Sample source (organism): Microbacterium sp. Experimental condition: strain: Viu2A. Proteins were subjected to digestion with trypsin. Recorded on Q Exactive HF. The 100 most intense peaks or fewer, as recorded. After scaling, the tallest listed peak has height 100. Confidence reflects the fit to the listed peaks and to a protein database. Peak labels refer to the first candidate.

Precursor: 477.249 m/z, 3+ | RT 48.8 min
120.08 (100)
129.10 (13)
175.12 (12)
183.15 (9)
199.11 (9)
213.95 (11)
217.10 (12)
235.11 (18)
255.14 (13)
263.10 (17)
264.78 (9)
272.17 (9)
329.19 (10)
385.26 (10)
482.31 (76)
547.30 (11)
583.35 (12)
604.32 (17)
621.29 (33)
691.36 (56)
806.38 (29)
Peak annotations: 175.12: y1; 255.14: y2-NH3; 272.17: y2; 482.31: y4; 583.35: y5; 621.29: b5
Peptide call: KYDVDPETPLPR
Confidence in the match: 99%
PTMs: none
Elemental formula: C64H100N16O21
Explained intensity: 32%
Observed mass: 1428.725 Da
Stretches of unproven order: K1-D5, P6-E7, P9-L10
Probable second peptide in the scan: FDSGAFGPR, charge 2, m/z 477.23; its peaks: 263.10: b2; 329.19: y3; 547.30: y5; 604.32: y6; 691.36: y7; 806.38: y8